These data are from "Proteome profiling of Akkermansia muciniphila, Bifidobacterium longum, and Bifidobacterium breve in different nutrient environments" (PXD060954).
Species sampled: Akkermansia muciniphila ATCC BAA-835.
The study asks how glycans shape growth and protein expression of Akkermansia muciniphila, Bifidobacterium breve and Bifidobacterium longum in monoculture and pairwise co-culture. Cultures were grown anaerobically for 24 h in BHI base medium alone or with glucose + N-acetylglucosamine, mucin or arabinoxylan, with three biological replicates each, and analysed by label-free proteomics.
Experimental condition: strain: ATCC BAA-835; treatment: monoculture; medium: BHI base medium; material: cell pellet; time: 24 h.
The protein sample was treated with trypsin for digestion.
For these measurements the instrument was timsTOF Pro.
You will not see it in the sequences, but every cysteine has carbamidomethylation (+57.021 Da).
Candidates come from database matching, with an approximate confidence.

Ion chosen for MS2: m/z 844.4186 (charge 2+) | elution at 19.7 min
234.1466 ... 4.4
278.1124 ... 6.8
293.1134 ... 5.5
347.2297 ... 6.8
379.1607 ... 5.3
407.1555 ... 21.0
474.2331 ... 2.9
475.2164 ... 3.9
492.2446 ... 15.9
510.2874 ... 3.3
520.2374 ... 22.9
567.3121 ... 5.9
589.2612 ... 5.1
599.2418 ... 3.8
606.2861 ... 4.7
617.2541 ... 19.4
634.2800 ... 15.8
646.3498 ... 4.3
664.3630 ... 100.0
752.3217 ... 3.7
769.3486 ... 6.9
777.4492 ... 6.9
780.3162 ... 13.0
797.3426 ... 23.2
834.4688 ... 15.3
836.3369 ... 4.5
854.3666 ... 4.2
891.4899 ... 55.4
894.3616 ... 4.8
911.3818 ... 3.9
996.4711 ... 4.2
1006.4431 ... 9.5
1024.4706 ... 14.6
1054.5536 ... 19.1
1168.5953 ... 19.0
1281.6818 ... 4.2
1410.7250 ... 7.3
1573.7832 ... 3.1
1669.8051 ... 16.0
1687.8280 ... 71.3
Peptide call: GGYELNYGGLPGYLSK
Posterior probability: 0.99
PTMs: none; Chemical formula: C78H114N18O24; Share of listed intensity explained: 91%; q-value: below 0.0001; Protein match: Uncharacterized protein (Amuc_1743, B2UMK5); Position in protein: 121-136; Measured neutral mass: 1686.823 Da
Labelled peaks:
y2	234.1466
b3	278.1124
internal YE	293.1134
y3	347.2297
a4	379.1607
b4	407.1555
a5	492.2446
y4	510.2874
b5	520.2374
y5	567.3121
a6	606.2861
b6-NH3	617.2541
b6	634.2800
y6-H2O	646.3498
y6	664.3630
a7	769.3486
y7	777.4492
b7-NH3	780.3162
b7	797.3426
y8	834.4688
b8	854.3666
y9	891.4899
b9-NH3	894.3616
b9	911.3818
a10	996.4711
b10	1024.4706
y10	1054.5536
y11	1168.5953
y12	1281.6818
y13	1410.7250
y14	1573.7832
p	1687.8280